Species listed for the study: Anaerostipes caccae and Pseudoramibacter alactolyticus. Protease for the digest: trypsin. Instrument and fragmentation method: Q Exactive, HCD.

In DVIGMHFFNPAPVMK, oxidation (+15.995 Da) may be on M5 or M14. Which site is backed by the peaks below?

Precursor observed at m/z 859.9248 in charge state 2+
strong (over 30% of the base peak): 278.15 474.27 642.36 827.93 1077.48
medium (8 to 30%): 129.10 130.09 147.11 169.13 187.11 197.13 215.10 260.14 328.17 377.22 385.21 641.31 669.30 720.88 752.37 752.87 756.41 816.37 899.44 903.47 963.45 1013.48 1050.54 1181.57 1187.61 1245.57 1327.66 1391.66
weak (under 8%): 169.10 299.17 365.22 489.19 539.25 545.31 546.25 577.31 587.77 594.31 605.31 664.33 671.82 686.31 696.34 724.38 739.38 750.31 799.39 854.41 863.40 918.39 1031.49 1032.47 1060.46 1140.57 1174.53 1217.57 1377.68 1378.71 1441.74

The location is M5: DVIGM(+15.99)HFFNPAPVMK. Modification at M5 explains y2 at 278.15, y4 at 474.27 and b9 at 1077.48; modification at M14 does not.

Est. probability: 99%
Fragment assignments: 147.11 = y1 +K, 278.15 = y2 +M, 377.22 = y3 +V, 474.27 = y4 +P, 545.31 = y5 +A, 642.36 = y6 +P, 756.41 = y7 +N, 903.47 = y8 +F, 1050.54 = y9 +F, 1187.61 = y10 +H, 594.31 = y10(2+), 1391.66 = y12 +GM(+15.99), 696.34 = y12(2+), 752.87 = y13(2+) +I, 215.10 = b2 +DV, 385.21 = b4 +IG, 669.30 = b6 +M(+15.99)H, 816.37 = b7 +F, 963.45 = b8 +F, 1077.48 = b9 +N, 539.25 = b9(2+), 1174.53 = b10 +P, 587.77 = b10(2+), 1245.57 = b11 +A, 671.82 = b12(2+) +P, 129.10 = y1-18, 130.09 = y1-17, 260.14 = y2-18, 739.38 = y7-17, 1327.66 = y12-64, 664.33 = y12-64(2+), 720.88 = y13-64(2+), 605.31 = b6-64, 752.37 = b7-64, 899.44 = b8-64, 1013.48 = b9-64, 1060.46 = b9-17, 1181.57 = b11-64, 187.11 = a2, 641.31 = a6, 1217.57 = a11, 827.93 = precursor-64(2+), 169.10 = int(PA), 169.13 = int(PV-28), 197.13 = int(PV), 328.17 = int(PVM), 365.22 = int(PAPV), 489.19 = int(GM(+15.99)HF), 546.25 = int(HFFN)